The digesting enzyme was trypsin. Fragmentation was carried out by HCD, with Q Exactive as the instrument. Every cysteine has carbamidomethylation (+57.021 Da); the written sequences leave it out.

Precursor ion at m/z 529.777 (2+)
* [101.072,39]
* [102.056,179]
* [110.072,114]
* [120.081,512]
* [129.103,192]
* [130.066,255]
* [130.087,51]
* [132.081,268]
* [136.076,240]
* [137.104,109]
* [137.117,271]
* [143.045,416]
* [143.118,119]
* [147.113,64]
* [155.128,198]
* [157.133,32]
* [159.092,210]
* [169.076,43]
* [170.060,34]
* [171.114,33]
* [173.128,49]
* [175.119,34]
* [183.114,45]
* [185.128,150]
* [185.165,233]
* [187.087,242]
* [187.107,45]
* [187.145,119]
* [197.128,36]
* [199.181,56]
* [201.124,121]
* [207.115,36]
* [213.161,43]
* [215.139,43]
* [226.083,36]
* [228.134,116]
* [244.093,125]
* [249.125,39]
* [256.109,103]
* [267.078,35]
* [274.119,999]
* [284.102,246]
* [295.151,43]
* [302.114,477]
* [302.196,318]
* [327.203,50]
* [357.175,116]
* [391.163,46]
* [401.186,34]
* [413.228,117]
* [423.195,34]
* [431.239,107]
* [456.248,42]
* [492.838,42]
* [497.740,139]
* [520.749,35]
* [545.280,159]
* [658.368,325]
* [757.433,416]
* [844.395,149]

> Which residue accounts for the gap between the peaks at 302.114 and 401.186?
The difference is 99.072, which corresponds to valine (V), residue mass 99.068.

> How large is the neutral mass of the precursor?
In daltons, 1057.539, from (m/z − 1.00728) × 2.

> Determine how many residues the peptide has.
Peptide length = 8 residues.

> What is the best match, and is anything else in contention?
* DWVLNEFK(+8) (99%)

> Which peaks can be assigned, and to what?
274.119 [a2] | 120.081 [imm F] | 302.114 [b2] | 757.433 [y6] | 658.368 [y5] | 302.196 [y2] | 137.117 [y1-18] | 284.102 [b2-18] | 185.165 [int. VL-28] | 159.092 [imm W] | 155.128 [y1] | 102.056 [imm E] | 545.280 [y4] | 244.093 [int. NE] | 413.228 [y3-18] | 357.175 [int. LNE] | 228.134 [int. LN] | 431.239 [y3] | 327.203 [int. VLN] | 391.163 [int. NEF] | 213.161 [int. VL] | 456.248 [int. VLNE] | 226.083 [int. NE-18] | 401.186 [b3]

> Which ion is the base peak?
Peak m/z 274.119 -> a2: the first 2 residues (DW), charge 1+, minus CO.